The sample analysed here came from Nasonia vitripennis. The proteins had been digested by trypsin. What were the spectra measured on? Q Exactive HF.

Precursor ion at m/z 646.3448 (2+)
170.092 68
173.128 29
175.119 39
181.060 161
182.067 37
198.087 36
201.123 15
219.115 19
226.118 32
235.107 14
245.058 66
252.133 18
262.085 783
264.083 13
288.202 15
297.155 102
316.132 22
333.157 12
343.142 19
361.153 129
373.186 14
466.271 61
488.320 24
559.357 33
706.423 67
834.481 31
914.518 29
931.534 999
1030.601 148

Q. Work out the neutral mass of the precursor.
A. The neutral mass is 1290.675 Da, from (m/z − 1.00728) × 2.

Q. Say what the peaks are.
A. internal TV-CO = 173.128, y1 = 175.119, b2-CH4SO = 198.087, internal TV = 201.123, internal PQ = 226.118, b2-NH3 = 245.058, b2 = 262.085, y2 = 288.202, b3-CH4SO = 297.155, a3 = 333.157, b3-H2O = 343.142, b3 = 361.153, internal PQF = 373.186, y8++ = 466.271, y4 = 488.320, y5 = 559.357, y6 = 706.423, y7 = 834.481, y8 = 931.534, y9 = 1030.601

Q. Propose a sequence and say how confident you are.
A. NM(ox)VPQFATVIR
Probability correct: 99%

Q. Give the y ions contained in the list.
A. y1, y2, y4, y5, y6, y7, y8 and y9.

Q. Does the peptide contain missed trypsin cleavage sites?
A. Missed cleavages: none.

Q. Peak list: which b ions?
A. b2 and b3.

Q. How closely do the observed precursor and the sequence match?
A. The m/z should be 646.3450 in theory, so the error is -0.3 ppm.